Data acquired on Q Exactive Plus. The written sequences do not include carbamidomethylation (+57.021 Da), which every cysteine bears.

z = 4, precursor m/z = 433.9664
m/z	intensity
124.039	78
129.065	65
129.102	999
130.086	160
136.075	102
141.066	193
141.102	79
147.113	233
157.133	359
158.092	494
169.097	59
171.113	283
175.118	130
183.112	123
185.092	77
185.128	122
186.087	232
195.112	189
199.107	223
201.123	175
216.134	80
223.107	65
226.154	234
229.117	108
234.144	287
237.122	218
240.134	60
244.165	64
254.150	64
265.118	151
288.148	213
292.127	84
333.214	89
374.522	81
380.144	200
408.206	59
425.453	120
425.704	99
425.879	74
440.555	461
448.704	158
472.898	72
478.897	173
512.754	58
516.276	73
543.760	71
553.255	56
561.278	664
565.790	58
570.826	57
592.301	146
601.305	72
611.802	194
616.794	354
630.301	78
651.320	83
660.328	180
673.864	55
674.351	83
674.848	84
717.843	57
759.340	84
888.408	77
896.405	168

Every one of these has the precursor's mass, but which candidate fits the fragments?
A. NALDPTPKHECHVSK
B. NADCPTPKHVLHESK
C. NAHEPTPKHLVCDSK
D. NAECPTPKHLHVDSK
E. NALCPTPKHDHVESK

NALDPTPKHECHVSK (A). In terms of matched b and y ions, the counts are 17 for A, 3 for B, 3 for C, 3 for D and 5 for E.

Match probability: 0.99
Matched peaks: y1-H2O = 129.10 | y1-NH3 = 130.09 | y1 = 147.11 | int. AL-CO = 157.13 | a2 = 158.09 | int. PT-CO = 171.11 | int. AL = 185.13 | b2 = 186.09 | int. PT = 199.11 | int. LD-CO = 201.12 | y2-H2O = 216.13 | int. PK = 226.15 | int. LD = 229.12 | y2 = 234.14 | y3 = 333.21 | y9³⁺ = 374.52 | y10³⁺ = 408.21 | y11³⁺ = 440.56 | y7²⁺ = 448.70 | y12³⁺ = 478.90 | y8²⁺ = 512.75 | b10-NH3²⁺ = 543.76 | y9²⁺ = 561.28 | y10²⁺ = 611.80 | y5 = 630.30 | y11-H2O²⁺ = 651.32 | y11²⁺ = 660.33 | y12²⁺ = 717.84 | y6 = 759.34 | y7 = 896.41